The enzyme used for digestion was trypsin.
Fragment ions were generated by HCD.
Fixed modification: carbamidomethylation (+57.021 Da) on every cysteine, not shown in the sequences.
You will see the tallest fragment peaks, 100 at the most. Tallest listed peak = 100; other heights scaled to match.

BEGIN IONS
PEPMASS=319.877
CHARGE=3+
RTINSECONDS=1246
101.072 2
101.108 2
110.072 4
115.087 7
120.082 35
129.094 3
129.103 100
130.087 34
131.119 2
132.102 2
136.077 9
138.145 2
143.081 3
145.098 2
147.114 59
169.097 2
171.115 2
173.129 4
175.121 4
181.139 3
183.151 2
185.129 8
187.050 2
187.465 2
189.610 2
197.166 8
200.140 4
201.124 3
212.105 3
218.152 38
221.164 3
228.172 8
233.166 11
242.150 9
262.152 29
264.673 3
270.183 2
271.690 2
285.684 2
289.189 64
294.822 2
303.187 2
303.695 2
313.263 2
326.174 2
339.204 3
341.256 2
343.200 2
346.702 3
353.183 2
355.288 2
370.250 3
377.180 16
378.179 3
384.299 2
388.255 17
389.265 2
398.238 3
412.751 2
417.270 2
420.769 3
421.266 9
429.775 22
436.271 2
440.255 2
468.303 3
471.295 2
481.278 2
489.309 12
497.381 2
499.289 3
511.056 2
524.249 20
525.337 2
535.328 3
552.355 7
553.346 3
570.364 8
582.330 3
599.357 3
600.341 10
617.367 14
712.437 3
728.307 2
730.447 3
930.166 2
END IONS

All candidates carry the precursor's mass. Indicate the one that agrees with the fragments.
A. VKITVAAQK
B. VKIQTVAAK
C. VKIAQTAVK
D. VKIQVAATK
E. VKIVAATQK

B, peptide VKIQTVAAK.

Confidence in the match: 99%
Ion assignments: [(147.114, "y(1)"), (218.152, "y(2)"), (289.189, "y(3)"), (145.098, "y(3)(2+)"), (388.255, "y(4)"), (489.309, "y(5)"), (617.367, "y(6)"), (730.447, "y(7)"), (429.775, "y(8)(2+)"), (228.172, "b(2)"), (341.256, "b(3)"), (570.364, "b(5)"), (285.684, "b(5)(2+)"), (129.103, "y(1)-18"), (130.087, "y(1)-17"), (200.140, "y(2)-18"), (201.124, "y(2)-17"), (370.250, "y(4)-18"), (471.295, "y(5)-18"), (599.357, "y(6)-18"), (600.341, "y(6)-17"), (712.437, "y(7)-18"), (420.769, "y(8)-18(2+)"), (421.266, "y(8)-17(2+)"), (552.355, "b(5)-18"), (313.263, "a(3)"), (115.087, "int(AA-28)"), (143.081, "int(AA)"), (171.115, "int(VA)"), (242.150, "int(IQ)"), (343.200, "int(IQT)"), (101.072, "imm Q"), (101.108, "imm K")]